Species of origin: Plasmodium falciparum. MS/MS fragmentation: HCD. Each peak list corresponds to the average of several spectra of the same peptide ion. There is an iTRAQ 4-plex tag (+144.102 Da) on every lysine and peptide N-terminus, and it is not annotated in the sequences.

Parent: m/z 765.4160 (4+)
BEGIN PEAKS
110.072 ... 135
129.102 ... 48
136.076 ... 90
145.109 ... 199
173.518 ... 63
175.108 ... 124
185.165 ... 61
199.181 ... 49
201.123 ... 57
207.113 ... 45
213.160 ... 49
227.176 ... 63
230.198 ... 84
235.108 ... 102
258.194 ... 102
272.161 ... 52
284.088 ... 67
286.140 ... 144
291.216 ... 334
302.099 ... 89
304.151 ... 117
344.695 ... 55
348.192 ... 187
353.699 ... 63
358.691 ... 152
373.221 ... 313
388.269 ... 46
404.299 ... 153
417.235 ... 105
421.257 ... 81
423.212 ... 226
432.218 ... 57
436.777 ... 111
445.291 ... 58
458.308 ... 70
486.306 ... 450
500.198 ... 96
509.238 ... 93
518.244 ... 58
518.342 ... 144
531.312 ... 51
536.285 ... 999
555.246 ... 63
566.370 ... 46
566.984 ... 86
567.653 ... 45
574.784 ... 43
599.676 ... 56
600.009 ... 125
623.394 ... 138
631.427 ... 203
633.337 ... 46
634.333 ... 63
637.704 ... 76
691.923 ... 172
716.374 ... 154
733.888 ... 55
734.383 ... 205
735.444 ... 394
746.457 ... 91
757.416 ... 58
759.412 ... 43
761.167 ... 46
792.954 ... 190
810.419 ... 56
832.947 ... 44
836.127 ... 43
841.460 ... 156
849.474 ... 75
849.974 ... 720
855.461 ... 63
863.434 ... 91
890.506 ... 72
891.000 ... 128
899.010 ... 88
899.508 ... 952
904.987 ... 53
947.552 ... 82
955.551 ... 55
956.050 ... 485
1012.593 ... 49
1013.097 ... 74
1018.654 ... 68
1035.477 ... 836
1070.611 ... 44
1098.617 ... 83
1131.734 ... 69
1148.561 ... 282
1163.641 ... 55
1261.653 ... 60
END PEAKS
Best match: LYDPTEGDIIVNDSHNLKDINLK, probability 0.99
Modifications: only the fixed ones
Monoisotopic mass: 3057.6348 Da
Bond coverage: 21 of 22
From protein: Multidrug resistance protein 1 (PF3D7_0523000, Q7K6A5)
Species: Plasmodium falciparum
Order not shown by the fragments: G7-D8
Fragment assignments:
* 291.216 = y1
* 404.299 = y2
* 518.342 = y3
* 631.427 = y4
* 746.457 = y5
* 1018.654 = y6
* 1131.734 = y7
* 566.370 = y7^2
* 623.394 = y8^2
* 691.923 = y9^2
* 735.444 = y10^2
* 792.954 = y11^2
* 849.974 = y12^2
* 566.984 = y12^3
* 899.508 = y13^2
* 600.009 = y13^3
* 956.050 = y14^2
* 637.704 = y14^3
* 1012.593 = y15^2
* 1098.617 = y17^2
* 258.194 = b1
* 421.257 = b2
* 536.285 = b3
* 633.337 = b4
* 734.383 = b5
* 863.434 = b6
* 1035.477 = b8
* 1148.561 = b9
* 1261.653 = b10
* 841.460 = y12-NH3^2
* 890.506 = y13-H2O^2
* 891.000 = y13-NH3^2
* 716.374 = b5-H2O
* 230.198 = a1
* 761.167 = precursor-NH3^4
* 185.165 = internal IV-CO
* 199.181 = internal II-CO
* 213.160 = internal IV
* 227.176 = internal II
* 284.088 = internal EGD-H2O
* 286.140 = internal GDI
* 302.099 = internal EGD
* 500.198 = internal PTEGD
* 110.072 = Imm-H
* 136.076 = Imm-Y
* 145.109 = cleaved tag
* 1013.097 = y15^2 iso1